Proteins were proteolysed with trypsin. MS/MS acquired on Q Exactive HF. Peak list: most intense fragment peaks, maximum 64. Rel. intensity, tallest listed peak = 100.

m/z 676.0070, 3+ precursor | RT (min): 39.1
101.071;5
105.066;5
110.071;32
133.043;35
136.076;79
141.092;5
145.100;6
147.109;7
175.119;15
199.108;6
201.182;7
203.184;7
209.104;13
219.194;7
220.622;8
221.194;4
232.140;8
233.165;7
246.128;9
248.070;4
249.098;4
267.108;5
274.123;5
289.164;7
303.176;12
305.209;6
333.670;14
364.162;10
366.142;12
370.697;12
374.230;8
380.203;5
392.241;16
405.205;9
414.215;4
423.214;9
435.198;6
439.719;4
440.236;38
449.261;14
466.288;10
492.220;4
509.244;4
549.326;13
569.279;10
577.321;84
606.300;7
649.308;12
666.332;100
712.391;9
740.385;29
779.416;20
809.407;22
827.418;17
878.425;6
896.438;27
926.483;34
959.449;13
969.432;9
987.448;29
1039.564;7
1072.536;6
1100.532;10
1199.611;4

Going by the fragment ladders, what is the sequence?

Precursor m/z 676.0070, charge 3+, neutral mass 2024.999 Da.

With water plus a proton (19.018) as the starting point, the y ladder from the C-terminus reads:
y1 175.119: +156.101 = R
y2 232.140: +57.021 = G
y3 303.176: +71.036 = A
y4 440.236: +137.060 = H
y5 569.279: +129.043 = E
y6 666.332: +97.053 = P
y7 779.416: +113.084 = L/I
y8 926.483: +147.067 = F
y9 1039.564: +113.081 = L/I
y10 1199.611: +160.047 = C(+57.02)
Delta (MH+ - last y): 826.40 = an unassigned stretch

In the b series, reading runs from the N-terminus and begins at a proton (1.007):
b1 392.241: +391.234 = S with the terminal +304.21
b2 449.261: +57.020 = G
b3 577.321: +128.060 = Q
b4 740.385: +163.064 = Y
b5 827.418: +87.033 = S
b6 987.448: +160.030 = C(+57.02)
b7 1100.532: +113.084 = L/I

Sequence matched: (itraq8)-SGQYSC(cam)IFLPEHAGR (theoretical mass 2025.004 Da). These steps cannot tell L from I.

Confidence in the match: 0.99
Ion assignments:
175.119  y1 +R
232.140  y2 +G
303.176  y3 +A
440.236  y4 +H
220.622  y4^2
569.279  y5 +E
666.332  y6 +P
333.670  y6^2
779.416  y7 +L
926.483  y8 +F
1039.564  y9 +I
1199.611  y10 +C(cam)
392.241  b1 +(itraq8)-S
449.261  b2 +G
577.321  b3 +Q
740.385  b4 +Y
827.418  b5 +S
987.448  b6 +C(cam)
1100.532  b7 +I
423.214  y4-NH3
649.308  y6-NH3
809.407  b5-H2O
969.432  b6-H2O
549.326  a3
712.391  a4
959.449  a6
1072.536  a7
209.104  int HA
246.128  int C(cam)I-CO
248.070  int SC(cam)
249.098  int EH-H2O
267.108  int EH
274.123  int C(cam)I
364.162  int PEH
435.198  int PEHA
492.220  int PEHAG
101.071  immonium Q
110.071  immonium H
133.043  immonium C(cam)
136.076  immonium Y